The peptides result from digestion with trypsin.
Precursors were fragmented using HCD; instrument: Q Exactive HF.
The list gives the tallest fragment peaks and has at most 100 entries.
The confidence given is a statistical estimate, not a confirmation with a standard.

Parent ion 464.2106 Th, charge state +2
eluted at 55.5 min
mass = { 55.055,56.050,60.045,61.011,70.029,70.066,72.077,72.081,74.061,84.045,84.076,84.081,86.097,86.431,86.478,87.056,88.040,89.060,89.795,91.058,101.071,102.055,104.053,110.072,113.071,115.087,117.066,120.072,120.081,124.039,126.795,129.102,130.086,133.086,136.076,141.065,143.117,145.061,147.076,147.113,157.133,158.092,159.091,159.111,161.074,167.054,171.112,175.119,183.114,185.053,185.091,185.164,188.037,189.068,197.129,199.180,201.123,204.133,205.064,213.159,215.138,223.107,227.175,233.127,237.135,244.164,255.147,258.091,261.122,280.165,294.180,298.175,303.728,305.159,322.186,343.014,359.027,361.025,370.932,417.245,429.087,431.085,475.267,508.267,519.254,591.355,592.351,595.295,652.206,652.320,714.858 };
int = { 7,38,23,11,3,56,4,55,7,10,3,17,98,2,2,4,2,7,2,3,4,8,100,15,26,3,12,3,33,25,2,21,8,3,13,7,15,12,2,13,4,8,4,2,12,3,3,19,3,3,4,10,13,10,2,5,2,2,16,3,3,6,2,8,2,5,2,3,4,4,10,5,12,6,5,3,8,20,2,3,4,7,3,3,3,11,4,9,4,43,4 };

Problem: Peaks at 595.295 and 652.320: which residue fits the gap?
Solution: gap=57.025; residue=glycine (G); residue mass=57.021

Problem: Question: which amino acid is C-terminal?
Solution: R, arginine.

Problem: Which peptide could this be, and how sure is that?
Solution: {"SGMGSWFR": "99%"}

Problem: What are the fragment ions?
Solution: y(1) = 175.119; y(2) = 322.186; y(3) = 508.267; y(4) = 595.295; y(5) = 652.320; b(2) = 145.061; y(1)-NH3 = 158.092; y(2)-NH3 = 305.159; b(3)-H2O = 258.091; a(1) = 60.045; a(2) = 117.066; immonium M = 104.053; immonium F = 120.081; immonium W = 159.091

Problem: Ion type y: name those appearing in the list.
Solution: y1, y2, y3, y4 and y5.

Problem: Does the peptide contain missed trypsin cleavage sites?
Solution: Missed sites: 0.